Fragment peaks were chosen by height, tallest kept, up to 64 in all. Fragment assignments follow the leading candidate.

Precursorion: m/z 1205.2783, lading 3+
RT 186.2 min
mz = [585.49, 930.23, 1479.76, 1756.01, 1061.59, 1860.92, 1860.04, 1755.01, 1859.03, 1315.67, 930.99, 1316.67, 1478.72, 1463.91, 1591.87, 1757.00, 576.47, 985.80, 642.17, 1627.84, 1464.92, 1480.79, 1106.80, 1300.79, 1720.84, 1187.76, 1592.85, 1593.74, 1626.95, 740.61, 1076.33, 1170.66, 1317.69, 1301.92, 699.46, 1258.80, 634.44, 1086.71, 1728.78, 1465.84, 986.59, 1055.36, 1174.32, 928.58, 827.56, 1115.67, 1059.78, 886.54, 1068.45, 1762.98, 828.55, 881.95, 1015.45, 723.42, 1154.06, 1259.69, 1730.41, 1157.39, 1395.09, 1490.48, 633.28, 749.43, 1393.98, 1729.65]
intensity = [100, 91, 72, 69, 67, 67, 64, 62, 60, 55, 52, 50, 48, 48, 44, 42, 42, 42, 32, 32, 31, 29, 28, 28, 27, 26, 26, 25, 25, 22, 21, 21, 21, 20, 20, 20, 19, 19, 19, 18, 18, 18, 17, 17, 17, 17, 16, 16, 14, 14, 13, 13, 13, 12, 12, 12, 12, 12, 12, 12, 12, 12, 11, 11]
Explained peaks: y5 at 634.44; y6 at 749.43; y7 at 886.54; y8 at 1015.45; y11 at 1258.80; y12 at 1315.67; y13 at 1478.72; y14 at 1591.87; y17 at 1859.03; y17(2+) at 930.23; y19(2+) at 1076.33; b3 at 585.49; b4 at 699.46; b5 at 827.56; b6 at 928.58; b8 at 1086.71; b9 at 1187.76; b10 at 1300.79; b11 at 1463.91; b12 at 1626.95; b29(2+) at 1720.84; b17-H2O(2+) at 1059.78; b7 or y18-H2O(2+) at 985.80; y11 iso1 at 1259.69; b10 iso1 at 1301.92; y12 iso1 at 1316.67; b11 iso1 at 1464.92; y14 iso1 at 1592.85; y17 iso1 at 1860.04
Sequences that fit:
1) [TMT6plex]-IEINQTGTTLYYQ[Deamidated]PGLLYGGSVEHDC[Carbamidomethyl]SVLR, probability 0.75
2) [TMT6plex]-IEINQTGTTLYYQPGLLYGGSVEHDC[Carbamidomethyl]SVLR isolated at M+1, probability 0.10
From protein: RNA 3'-terminal phosphate cyclase-like protein (RCL1, Q9Y2P8)
Observed mass: 3612.813 Da

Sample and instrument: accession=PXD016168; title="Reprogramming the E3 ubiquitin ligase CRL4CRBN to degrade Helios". Organism: Homo sapiens. Recorded for this sample: run type: fraction series; strain: Jurkat; material: cells; health: T-cell acute lymphoblastic leukemia cell line; time: 4 hours; tmt channels: vehicle (DMSO) x3, ALV1 1 µM, ALV2 1 µM; fraction: 17. The digest was prepared with trypsin. Spectra were acquired by CID fragmentation; the instrument was Orbitrap Fusion Lumos. MS2 resolution: low (0.5 m/z tolerance).